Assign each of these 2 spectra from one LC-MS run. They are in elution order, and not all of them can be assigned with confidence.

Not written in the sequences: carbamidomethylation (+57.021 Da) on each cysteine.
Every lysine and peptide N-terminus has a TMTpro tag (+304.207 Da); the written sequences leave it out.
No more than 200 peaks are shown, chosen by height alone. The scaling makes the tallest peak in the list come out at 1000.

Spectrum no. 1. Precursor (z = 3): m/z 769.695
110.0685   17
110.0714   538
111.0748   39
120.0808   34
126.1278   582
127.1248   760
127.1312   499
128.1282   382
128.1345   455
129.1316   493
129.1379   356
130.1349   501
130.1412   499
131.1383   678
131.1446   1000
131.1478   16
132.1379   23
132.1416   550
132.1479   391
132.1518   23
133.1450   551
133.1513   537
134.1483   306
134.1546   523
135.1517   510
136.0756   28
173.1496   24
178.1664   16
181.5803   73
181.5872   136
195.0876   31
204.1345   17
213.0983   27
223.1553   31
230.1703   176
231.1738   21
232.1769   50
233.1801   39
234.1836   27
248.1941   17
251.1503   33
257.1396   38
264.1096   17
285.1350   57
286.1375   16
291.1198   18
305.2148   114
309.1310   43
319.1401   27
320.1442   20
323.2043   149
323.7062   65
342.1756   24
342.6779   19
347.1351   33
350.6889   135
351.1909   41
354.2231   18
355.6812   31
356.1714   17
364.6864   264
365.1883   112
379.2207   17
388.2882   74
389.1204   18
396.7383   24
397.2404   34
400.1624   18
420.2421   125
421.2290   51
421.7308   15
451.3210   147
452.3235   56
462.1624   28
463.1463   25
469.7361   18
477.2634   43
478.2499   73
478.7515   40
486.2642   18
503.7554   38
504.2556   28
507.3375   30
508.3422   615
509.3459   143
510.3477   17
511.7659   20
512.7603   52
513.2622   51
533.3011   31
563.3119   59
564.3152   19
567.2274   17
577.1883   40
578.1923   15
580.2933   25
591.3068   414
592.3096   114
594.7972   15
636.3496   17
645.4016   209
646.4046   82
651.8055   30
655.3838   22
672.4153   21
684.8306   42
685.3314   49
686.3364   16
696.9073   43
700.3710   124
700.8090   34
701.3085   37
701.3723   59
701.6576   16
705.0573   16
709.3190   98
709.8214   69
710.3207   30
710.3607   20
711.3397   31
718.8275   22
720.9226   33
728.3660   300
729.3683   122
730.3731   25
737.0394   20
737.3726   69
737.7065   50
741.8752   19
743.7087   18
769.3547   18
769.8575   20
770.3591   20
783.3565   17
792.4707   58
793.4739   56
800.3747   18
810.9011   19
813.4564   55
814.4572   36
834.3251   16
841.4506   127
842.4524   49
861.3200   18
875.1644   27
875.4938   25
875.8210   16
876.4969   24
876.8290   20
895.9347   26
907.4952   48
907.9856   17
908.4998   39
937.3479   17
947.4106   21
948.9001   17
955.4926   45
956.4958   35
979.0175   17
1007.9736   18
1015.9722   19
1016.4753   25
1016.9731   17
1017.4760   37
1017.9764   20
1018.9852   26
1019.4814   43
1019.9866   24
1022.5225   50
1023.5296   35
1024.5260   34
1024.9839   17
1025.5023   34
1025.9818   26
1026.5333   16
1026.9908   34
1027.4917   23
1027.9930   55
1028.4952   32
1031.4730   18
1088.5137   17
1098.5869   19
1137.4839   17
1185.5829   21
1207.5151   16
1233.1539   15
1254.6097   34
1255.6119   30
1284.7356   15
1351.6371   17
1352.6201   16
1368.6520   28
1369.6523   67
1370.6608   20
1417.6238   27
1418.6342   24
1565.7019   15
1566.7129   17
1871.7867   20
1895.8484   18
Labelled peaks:
y1 +K: 451.3210
y2 +G: 508.3422
y3 +H: 645.4016
y3++: 323.2043
y4 +F: 792.4707
y4++: 396.7383
y5 +D: 907.4952
y6 +D: 1022.5225
y6++: 511.7659
y7 +Y: 1185.5829
b1 +D: 420.2421
b2 +G: 477.2634
b3 +N: 591.3068
b4 +H: 728.3660
b4++: 364.6864
b5 +I: 841.4506
b5++: 421.2290
b6 +N: 955.4926
b6++: 478.2499
y8-H3PO4: 1254.6097
y9-H3PO4: 1368.6520
y9-H3PO4++: 684.8306
b4-H2O: 710.3607
b4-NH3: 711.3397
b4-H2O++: 355.6812
b4-NH3++: 356.1714
b6-NH3++: 469.7361
b7-H3PO4++: 512.7603
b9-H3PO4++: 651.8055
b10-H3PO4: 1417.6238
b10-H3PO4++: 709.3190
a3: 563.3119
a4: 700.3710
a5: 813.4564
prec-H3PO4+++: 737.0394
int HG: 195.0876
int HI-CO: 223.1553
int HI: 251.1503
int FH-CO: 257.1396
int FH: 285.1350
int GNH: 309.1310
int DFH: 400.1624
Imm-H: 110.0714
Imm-F: 120.0808
Imm-Y: 136.0756
intact tag: 305.2148
tag reporter: 126.1278
tag reporter: 127.1248
tag reporter: 127.1312
tag reporter: 128.1282
tag reporter: 128.1345
tag reporter: 129.1316
tag reporter: 129.1379
tag reporter: 130.1349
tag reporter: 130.1412
tag reporter: 131.1383
tag reporter: 131.1446
tag reporter: 131.1478
tag reporter: 132.1379
tag reporter: 132.1416
tag reporter: 132.1479
tag reporter: 132.1518
tag reporter: 133.1450
tag reporter: 133.1513
tag reporter: 134.1483
tag reporter: 134.1546
tag reporter: 135.1517
Imm-H 13C: 111.0748
int FH 13C: 286.1375
y3++ 13C: 323.7062
b4++ 13C: 365.1883
b5++ 13C: 421.7308
y1 13C: 452.3235
b6++ 13C: 478.7515
y2 13C: 509.3459
y2 13C2: 510.3477
b7-H3PO4++ 13C: 513.2622
a3 13C: 564.3152
b3 13C: 592.3096
y3 13C: 646.4046
y9-H3PO4++ 13C: 685.3314
a4 13C: 701.3723
b10-H3PO4++ 13C: 709.8214
b10-H3PO4++ 13C2: 710.3207
b4 13C: 729.3683
b4 13C2: 730.3731
y4 13C: 793.4739
a5 13C: 814.4572
b5 13C: 842.4524
y5 13C: 908.4998
b6 13C: 956.4958
y6 13C: 1023.5296
y6 13C2: 1024.5260
y8-H3PO4 13C: 1255.6119
b10-H3PO4 13C: 1418.6342
Candidate: DGNHINS[Phospho]YDDFHGK (prob. 99%)
Calculated monoisotopic mass: 2306.0614 Da

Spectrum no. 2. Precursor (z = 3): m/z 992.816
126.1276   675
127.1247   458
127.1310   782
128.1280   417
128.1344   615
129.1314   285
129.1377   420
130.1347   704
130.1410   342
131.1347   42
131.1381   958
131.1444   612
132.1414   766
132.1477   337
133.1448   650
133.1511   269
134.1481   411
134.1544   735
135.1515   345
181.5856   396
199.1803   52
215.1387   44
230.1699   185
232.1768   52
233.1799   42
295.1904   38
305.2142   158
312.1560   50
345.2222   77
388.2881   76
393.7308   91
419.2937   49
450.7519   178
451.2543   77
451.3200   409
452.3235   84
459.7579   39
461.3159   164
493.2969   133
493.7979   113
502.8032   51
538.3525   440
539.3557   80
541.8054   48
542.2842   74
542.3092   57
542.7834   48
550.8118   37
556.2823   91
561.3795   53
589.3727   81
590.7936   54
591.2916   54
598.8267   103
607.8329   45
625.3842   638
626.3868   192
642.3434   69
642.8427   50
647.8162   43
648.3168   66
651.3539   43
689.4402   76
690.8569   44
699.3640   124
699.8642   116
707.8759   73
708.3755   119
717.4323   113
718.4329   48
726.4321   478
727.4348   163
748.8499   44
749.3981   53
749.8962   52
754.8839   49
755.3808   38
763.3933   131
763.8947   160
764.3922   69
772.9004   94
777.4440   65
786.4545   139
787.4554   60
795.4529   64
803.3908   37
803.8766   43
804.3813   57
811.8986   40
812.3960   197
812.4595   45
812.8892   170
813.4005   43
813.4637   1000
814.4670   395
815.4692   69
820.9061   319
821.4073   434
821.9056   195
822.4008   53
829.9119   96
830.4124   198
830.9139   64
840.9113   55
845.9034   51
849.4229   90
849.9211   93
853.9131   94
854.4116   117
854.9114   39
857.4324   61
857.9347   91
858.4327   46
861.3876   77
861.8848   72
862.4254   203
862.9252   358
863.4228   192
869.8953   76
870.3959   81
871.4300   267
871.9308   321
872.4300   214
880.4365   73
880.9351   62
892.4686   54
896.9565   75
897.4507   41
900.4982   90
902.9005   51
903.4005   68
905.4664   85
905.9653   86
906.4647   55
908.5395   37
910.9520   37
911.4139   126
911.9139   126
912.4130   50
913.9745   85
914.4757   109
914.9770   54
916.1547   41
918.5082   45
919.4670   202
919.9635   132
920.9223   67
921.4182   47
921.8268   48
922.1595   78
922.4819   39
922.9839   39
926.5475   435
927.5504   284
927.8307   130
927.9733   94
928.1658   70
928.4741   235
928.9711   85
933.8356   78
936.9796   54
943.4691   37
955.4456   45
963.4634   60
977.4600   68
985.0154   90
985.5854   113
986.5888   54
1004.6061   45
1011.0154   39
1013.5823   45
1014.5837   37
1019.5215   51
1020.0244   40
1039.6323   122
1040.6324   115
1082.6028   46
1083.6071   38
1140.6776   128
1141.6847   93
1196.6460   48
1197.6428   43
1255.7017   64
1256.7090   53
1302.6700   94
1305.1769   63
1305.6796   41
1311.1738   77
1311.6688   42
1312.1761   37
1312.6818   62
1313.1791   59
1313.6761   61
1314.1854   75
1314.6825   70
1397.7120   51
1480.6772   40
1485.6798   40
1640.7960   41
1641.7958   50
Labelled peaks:
y1 +K: 451.3200
y2 +S: 538.3525
y3 +S: 625.3842
y4 +T: 726.4321
y5 +S: 813.4637
y6 +L: 926.5475
y7 +L: 1039.6323
y8 +T: 1140.6776
y9 +D: 1255.7017
b1 +R: 461.3159
b2 +Q: 589.3727
b2++: 295.1904
b3 +Q: 717.4323
b6++ +S[Phospho]NI: 556.2823
y5-H2O: 795.4529
y6-H2O: 908.5395
b4-H3PO4: 786.4545
b4-H3PO4++: 393.7308
b5-H3PO4: 900.4982
b5-H3PO4++: 450.7519
b6-H3PO4: 1013.5823
b7-H3PO4++: 590.7936
b8-H3PO4++: 647.8162
b12-H3PO4++: 869.8953
a2: 561.3795
a3: 689.4402
intact tag: 305.2142
tag reporter: 126.1276
tag reporter: 127.1247
tag reporter: 127.1310
tag reporter: 128.1280
tag reporter: 128.1344
tag reporter: 129.1314
tag reporter: 129.1377
tag reporter: 130.1347
tag reporter: 130.1410
tag reporter: 131.1347
tag reporter: 131.1381
tag reporter: 131.1444
tag reporter: 132.1414
tag reporter: 132.1477
tag reporter: 133.1448
tag reporter: 133.1511
tag reporter: 134.1481
tag reporter: 134.1544
tag reporter: 135.1515
b5-H3PO4++ 13C: 451.2543
y1 13C: 452.3235
y2 13C: 539.3557
b7-H3PO4++ 13C: 591.2916
y3 13C: 626.3868
b8-H3PO4++ 13C: 648.3168
b3 13C: 718.4329
y4 13C: 727.4348
b4-H3PO4 13C: 787.4554
y5 13C: 814.4670
y5 13C2: 815.4692
b12-H3PO4++ 13C: 870.3959
y6 13C: 927.5504
b6-H3PO4 13C: 1014.5837
y7 13C: 1040.6324
y8 13C: 1141.6847
y9 13C: 1256.7090
Candidate: RQQS[Phospho]NIS[Phospho]NSNQDTLLSTSSK (prob. 70%); else RQQS[Phospho]NISNS[Phospho]NQDTLLSTSSK (prob. 30%)
The peaks do not settle the modification site.

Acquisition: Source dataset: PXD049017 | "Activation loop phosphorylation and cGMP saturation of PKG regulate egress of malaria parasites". The material is from Plasmodium falciparum 3D7. The sample: strain: 3D7; material: schizonts; treatment: compound 2 for 2 h then washout for 15 min; extract: phosphopeptides (SMOAC TiO2 and Fe-NTA), high pH reversed-phase fraction; tmt mix: PKG-GFP control, pkg T695A and pkg T695E lines (rapamycin treated), 3 biological x 2 technical replicates; fraction: 4. Protein cleavage by trypsin. Spectra were acquired by HCD fragmentation; the instrument was Orbitrap Eclipse.